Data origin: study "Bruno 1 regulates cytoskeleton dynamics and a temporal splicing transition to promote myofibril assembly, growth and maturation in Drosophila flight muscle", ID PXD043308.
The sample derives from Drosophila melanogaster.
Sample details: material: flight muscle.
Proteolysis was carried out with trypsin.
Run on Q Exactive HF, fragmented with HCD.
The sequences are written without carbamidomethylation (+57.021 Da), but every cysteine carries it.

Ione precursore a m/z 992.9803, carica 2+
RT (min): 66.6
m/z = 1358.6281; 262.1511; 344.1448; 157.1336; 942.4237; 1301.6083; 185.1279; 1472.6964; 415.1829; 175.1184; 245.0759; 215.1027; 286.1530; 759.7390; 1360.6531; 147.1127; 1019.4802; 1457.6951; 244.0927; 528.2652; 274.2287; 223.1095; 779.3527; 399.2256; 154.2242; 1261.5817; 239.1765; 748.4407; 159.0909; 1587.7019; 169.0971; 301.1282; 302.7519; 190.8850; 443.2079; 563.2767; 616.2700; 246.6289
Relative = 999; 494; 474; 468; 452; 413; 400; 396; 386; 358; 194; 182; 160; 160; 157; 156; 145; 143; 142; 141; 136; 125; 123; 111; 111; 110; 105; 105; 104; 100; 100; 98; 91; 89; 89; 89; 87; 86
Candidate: AIVDEVGPYVYSETWEK [near certain]
Modified residues: none
Chemical formula: C92H133N19O30
Error: -0.3 ppm
Explained intensity: 54%
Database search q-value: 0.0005
From protein: Scavenger receptor class B member 1 (emp, Q8IGY0)
Location: 175-191
Precursor neutral mass: 1983.946 Da
Peak annotations: 147.1127 (y(1)), 157.1336 (a(2)), 159.0909 (immonium W), 185.1279 (b(2)), 215.1027 (int(VD)), 245.0759 (int(DE)), 344.1448 (int(VDE)), 399.2256 (b(4)), 528.2652 (b(5)), 563.2767 (y(4)), 779.3527 (y(6)), 942.4237 (y(7)), 1301.6083 (y(10)), 1358.6281 (y(11)), 1457.6951 (y(12))